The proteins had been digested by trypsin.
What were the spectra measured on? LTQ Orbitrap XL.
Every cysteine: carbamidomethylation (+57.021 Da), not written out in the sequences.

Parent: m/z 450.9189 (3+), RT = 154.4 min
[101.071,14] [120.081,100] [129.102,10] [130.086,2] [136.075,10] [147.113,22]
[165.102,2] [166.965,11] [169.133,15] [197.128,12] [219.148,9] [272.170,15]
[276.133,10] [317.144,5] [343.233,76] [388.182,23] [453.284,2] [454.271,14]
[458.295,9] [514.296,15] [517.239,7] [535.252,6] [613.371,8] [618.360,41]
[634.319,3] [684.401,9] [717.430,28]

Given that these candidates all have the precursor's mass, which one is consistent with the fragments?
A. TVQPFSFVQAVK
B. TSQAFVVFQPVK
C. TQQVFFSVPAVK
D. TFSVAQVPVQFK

B
Matched b and y ions per candidate: 1 for A, 8 for B, 1 for C and 4 for D.

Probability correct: 99%
Peak labels: [(101.071, "immonium Q"), (120.081, "immonium F"), (129.102, "y1-H2O"), (130.086, "y1-NH3"), (147.113, "y1"), (169.133, "int(PV-CO)"), (197.128, "int(PV)"), (276.133, "int(FQ)"), (317.144, "b3"), (343.233, "y3"), (388.182, "b4"), (453.284, "y4-H2O"), (517.239, "b5-H2O"), (535.252, "b5"), (618.360, "y5"), (634.319, "b6"), (717.430, "y6")]